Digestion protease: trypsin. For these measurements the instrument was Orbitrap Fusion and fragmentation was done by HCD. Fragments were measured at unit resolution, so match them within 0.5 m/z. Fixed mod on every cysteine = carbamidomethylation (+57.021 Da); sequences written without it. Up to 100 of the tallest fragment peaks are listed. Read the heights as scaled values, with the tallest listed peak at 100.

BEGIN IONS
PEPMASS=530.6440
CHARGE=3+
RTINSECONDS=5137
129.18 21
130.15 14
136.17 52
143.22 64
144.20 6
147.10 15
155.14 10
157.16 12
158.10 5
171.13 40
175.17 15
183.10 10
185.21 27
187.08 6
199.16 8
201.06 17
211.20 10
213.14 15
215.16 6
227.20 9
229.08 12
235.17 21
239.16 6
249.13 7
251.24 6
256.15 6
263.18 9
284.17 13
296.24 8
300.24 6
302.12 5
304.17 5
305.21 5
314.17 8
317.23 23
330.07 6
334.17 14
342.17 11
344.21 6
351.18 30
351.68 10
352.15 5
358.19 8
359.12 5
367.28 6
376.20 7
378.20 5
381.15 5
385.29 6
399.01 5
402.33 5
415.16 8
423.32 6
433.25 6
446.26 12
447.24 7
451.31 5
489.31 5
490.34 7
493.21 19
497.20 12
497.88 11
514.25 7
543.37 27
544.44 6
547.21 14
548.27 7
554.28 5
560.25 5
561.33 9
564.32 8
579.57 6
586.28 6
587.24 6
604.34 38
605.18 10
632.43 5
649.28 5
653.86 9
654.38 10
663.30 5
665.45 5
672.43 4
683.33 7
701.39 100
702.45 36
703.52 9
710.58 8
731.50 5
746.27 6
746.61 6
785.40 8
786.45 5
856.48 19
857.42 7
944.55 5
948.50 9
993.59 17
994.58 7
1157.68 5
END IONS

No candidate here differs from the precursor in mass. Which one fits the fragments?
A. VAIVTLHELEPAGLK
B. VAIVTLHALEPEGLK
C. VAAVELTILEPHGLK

Answer B: VAIVTLHALEPEGLK.

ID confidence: firm
Assignments:
- 129.18: y1-H2O+
- 143.22: a2+
- 147.10: y1+
- 171.13: b2+
- 256.15: a3+
- 284.17: b3+
- 300.24: y3-NH3+
- 317.23: y3+
- 446.26: y4+
- 497.20: y9++
- 543.37: y5+
- 544.44: y5+ isotope
- 604.34: y11++
- 653.86: y12++
- 672.43: y6+
- 701.39: y13-H2O++
- 710.58: y13++
- 785.40: y7+
- 786.45: y7+ isotope
- 856.48: y8+
- 857.42: y8+ isotope
- 993.59: y9+
- 994.58: y9+ isotope